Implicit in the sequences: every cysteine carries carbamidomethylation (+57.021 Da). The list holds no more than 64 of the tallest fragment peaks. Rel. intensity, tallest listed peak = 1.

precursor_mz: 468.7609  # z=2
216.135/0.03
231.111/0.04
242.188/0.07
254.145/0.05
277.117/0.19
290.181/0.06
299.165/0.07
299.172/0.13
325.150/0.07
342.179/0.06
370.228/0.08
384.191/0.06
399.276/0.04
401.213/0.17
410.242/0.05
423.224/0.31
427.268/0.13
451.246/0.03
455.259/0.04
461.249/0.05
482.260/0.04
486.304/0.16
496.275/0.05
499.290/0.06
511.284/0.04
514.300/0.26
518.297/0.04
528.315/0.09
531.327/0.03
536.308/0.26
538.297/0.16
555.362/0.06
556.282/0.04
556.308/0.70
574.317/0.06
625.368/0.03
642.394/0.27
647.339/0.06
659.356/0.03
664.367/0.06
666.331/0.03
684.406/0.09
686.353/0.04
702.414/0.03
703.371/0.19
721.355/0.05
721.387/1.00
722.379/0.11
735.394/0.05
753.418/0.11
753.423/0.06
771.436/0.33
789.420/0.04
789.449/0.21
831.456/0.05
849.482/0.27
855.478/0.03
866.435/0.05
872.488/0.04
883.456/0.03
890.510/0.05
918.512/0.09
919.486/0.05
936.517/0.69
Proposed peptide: unassigned
Observed mass: 935.507 Da

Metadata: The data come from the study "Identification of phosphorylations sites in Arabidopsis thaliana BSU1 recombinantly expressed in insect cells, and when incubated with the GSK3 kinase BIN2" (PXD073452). The analysed material came from Arabidopsis thaliana. Recombinant proteins run on SDS-PAGE, Coomassie-stained bands excised and digested with trypsin or chymotrypsin; nano-LC C18 reversed-phase separation with data-dependent MS/MS on a timsTOF Pro (PASEF) or Orbitrap Fusion (HCD, ion trap MS2). The protease here was chymotrypsin.